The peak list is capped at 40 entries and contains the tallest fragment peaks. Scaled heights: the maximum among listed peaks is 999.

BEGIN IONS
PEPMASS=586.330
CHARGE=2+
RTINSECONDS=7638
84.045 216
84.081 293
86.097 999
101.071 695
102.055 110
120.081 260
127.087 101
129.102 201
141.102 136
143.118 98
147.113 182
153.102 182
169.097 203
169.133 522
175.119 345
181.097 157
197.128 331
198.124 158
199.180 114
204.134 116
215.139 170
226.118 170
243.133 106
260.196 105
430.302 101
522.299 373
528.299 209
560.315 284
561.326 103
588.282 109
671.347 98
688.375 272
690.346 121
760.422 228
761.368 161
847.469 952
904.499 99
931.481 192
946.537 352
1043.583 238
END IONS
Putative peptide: [Carbamidomethyl]-APVSGAAMGLIK
Assignment confidence: medium, 80%
Neutral mass: 1170.645 Da
Fragment ions:
84.081 → imm. K-NH3
86.097 → imm. L/I
101.071 → a1
129.102 → y1-H2O
147.113 → y1
169.133 → int. PV-CO
197.128 → int. PV
198.124 → a2
226.118 → b2
260.196 → y2
430.302 → y4
522.299 → y11^2
847.469 → y9
946.537 → y10
1043.583 → y11

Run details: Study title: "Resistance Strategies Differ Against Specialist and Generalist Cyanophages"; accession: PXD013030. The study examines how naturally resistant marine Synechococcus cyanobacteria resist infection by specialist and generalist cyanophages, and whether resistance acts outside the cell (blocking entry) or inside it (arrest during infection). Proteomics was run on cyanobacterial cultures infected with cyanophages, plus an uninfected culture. Protease for the digest: trypsin. Acquired on Q Exactive with HCD.